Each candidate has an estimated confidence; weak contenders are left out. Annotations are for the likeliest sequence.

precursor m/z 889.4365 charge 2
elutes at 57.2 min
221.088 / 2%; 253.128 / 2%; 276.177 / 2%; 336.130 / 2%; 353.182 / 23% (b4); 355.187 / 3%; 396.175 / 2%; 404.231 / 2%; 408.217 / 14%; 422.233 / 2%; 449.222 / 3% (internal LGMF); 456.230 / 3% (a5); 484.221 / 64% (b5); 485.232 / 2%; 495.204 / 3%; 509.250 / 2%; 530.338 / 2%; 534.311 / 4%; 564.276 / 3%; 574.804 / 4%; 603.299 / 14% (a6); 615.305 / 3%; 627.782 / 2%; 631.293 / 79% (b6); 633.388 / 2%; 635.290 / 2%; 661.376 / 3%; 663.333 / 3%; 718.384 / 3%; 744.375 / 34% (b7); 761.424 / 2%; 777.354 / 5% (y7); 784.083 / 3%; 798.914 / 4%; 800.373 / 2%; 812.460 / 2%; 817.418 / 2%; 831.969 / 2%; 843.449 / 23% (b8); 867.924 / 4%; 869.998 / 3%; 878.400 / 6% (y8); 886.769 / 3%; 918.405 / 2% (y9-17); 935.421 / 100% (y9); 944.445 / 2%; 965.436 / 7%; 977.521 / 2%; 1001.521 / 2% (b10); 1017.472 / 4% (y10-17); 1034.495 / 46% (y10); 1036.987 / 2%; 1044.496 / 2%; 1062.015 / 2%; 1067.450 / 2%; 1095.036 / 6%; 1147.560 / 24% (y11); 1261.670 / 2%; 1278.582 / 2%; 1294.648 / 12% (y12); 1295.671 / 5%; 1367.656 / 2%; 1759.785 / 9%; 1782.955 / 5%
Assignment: [-17.0265]-QALGMFLVGTDQMQAGK [fairly high, 90%]
Calculated mass: 1776.8539 Da
Intensity explained: 76%
Bonds covered: 7 of 16
Protein match: 3-hydroxyacyl-CoA dehydrogenase (SAMN05444388_102309, A0A1M5IZE1)
Protein positions: 714-730
Residues whose order the peaks leave open: Q1-G4, D11-K17

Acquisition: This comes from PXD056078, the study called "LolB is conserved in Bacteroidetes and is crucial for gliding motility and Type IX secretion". The sample derives from Flavobacterium johnsoniae. Proteins were subjected to digestion with trypsin. The mass spectrometer used for acquisition was timsTOF Pro.